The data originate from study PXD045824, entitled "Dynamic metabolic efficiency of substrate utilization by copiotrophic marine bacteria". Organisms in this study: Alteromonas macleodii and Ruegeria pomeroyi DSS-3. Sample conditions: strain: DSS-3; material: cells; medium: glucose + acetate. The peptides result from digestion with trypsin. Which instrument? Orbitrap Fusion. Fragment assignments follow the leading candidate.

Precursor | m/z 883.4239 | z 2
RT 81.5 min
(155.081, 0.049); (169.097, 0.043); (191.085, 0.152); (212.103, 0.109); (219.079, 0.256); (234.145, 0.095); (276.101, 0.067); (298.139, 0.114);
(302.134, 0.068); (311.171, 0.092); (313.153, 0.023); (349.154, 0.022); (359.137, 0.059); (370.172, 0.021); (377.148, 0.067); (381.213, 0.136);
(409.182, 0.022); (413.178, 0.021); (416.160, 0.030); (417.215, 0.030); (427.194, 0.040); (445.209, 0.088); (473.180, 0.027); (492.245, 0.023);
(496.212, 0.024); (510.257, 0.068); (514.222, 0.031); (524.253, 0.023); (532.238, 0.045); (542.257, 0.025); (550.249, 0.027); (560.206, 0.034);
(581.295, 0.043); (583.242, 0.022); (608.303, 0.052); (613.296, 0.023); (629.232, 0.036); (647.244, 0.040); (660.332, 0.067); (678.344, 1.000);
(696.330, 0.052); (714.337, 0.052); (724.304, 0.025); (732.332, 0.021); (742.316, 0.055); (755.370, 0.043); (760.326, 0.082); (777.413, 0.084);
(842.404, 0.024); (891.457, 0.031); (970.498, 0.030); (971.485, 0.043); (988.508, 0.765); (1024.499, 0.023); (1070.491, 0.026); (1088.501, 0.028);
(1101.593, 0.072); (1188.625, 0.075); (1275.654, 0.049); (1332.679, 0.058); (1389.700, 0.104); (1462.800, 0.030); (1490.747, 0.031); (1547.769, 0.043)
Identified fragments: [(155.081, "b2-CH4SO"), (169.097, "int. PA"), (191.085, "a2"), (212.103, "b3-CH4SO"), (219.079, "b2"), (234.145, "y2"), (276.101, "b3"), (298.139, "int. PAE"), (311.171, "int. PNV"), (313.153, "b4-CH4SO"), (349.154, "a4"), (359.137, "b4-H2O"), (370.172, "b5-CH4SO"), (377.148, "b4"), (381.213, "y3"), (416.160, "b5-H2O"), (427.194, "b6-CH4SO"), (445.209, "int. PAEF"), (473.180, "b6-H2O"), (492.245, "y4-H2O"), (510.257, "y4"), (514.222, "b7-CH4SO"), (532.238, "int. PAEFS"), (581.295, "y5"), (608.303, "int. PNVPAE"), (647.244, "b8-H2O"), (660.332, "y6-H2O"), (678.344, "y6"), (714.337, "b9-CH4SO"), (760.326, "b9-H2O"), (777.413, "y7"), (891.457, "y8"), (970.498, "y9-H2O"), (971.485, "y9-NH3"), (988.508, "y9"), (1024.499, "b12-CH4SO"), (1070.491, "b12-H2O"), (1088.501, "b12"), (1101.593, "y10"), (1188.625, "y11"), (1275.654, "y12"), (1332.679, "y13"), (1389.700, "y14"), (1490.747, "y15"), (1547.769, "y16")]
First choice: M(+15.99)AGTGGSSLPNVPAEFSK (confidence 99%)
Molecular formula: C75H120N20O27S
Calculated monoisotopic mass: 1764.8353 Da
Precursor error: -1.1 ppm
Share of listed intensity explained: 88%
Bond coverage: 15 of 17
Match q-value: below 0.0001
Taxon: Ruegeria pomeroyi
Order not fixed by the main ion series: M1-A2, S17-K18